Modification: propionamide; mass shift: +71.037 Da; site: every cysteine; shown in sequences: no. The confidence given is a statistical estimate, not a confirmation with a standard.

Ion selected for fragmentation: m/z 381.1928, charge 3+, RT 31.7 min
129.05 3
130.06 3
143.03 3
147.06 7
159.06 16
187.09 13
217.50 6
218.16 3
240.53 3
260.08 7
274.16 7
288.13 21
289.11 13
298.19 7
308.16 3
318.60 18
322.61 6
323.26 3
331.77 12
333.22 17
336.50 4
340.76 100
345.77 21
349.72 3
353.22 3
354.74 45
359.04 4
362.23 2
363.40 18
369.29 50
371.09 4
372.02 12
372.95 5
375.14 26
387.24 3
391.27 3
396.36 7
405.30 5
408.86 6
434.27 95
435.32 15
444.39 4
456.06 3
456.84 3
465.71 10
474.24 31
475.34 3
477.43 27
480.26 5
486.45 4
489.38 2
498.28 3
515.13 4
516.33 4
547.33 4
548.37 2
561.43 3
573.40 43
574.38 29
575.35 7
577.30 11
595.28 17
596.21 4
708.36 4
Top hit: GIHGDDLTWK
Match confidence: firm, 99%
Alternative assignments: none
Modifications: none; Calculated mass: 1140.5564 Da; Precursor mass error: +0.2 ppm; Bonds covered: 7 of 9; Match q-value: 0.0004
Interpreted peaks: y1 = 147.06 | W immonium = 159.06 | b3 = 308.16 | y5++ = 331.77 | y2 = 333.22 | b7-H2O++ = 345.77 | b7++ = 354.74 | y3 = 434.27 | y3 iso1 = 435.32 | y8-H2O++ = 477.43 | b5 = 480.26 | y8++ = 486.45 | y4 = 547.33 | b6-H2O = 577.30 | b6 = 595.28 | b6 iso1 = 596.21 | b7 = 708.36

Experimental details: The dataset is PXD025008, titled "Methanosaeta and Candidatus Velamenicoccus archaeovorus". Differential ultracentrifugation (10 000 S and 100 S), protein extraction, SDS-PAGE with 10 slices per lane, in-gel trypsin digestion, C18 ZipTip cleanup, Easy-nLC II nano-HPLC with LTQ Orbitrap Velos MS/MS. Conditions of this sample: run type: fraction series; organism: Methanosaeta and Candidatus Velamenicoccus archaeovorus (enrichment culture); material: cells; medium: methanogenic medium with limonene as carbon source; fraction: gel slice 10. Proteolysis: trypsin. Recorded with CID fragmentation (instrument: LTQ Orbitrap Velos). Fragment m/z values are accurate only to about 0.5.